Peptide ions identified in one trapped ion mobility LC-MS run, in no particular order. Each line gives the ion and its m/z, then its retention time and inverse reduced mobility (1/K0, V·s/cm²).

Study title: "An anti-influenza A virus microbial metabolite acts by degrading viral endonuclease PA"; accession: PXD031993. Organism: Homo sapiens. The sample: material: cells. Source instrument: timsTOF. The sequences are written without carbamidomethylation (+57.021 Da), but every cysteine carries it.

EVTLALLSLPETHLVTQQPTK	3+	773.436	75.4	0.950
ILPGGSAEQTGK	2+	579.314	14.6	0.902
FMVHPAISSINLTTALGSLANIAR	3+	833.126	85.5	1.037
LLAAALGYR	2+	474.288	41.7	0.850
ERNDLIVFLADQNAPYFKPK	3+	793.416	68.5	1.038
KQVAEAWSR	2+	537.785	10.6	0.875
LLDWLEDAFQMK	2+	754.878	86.6	1.041
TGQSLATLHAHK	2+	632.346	8.2	0.967
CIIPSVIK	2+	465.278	47.1	0.889
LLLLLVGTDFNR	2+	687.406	82.1	1.005
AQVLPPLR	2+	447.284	35.1	0.812
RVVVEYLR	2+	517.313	24.3	0.892
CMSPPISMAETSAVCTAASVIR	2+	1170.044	75.0	1.304
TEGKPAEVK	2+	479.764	6.5	0.875
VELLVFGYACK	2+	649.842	67.3	0.970
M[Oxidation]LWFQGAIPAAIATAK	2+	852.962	77.6	1.107
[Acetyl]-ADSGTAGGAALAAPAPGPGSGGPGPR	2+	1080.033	39.4	1.319
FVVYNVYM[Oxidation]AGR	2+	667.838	45.8	0.955
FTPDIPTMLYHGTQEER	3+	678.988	56.1	0.872
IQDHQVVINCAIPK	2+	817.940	30.8	1.064
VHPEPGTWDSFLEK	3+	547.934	49.6	0.785
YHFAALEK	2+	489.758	23.8	0.845
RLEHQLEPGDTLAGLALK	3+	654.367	47.5	0.893
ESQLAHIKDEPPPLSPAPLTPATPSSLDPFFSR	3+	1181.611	73.8	1.137
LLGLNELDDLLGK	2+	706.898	83.7	1.012
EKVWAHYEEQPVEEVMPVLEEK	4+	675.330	56.9	0.947
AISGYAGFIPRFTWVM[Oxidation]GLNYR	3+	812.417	89.1	1.095
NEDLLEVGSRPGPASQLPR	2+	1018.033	43.6	1.257
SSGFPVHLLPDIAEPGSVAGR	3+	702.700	67.8	0.879
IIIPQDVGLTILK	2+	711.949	77.1	1.003
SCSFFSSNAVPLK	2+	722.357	51.8	1.014
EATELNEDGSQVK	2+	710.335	12.5	1.000
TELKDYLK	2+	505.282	27.0	0.882
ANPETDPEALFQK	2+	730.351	45.1	1.002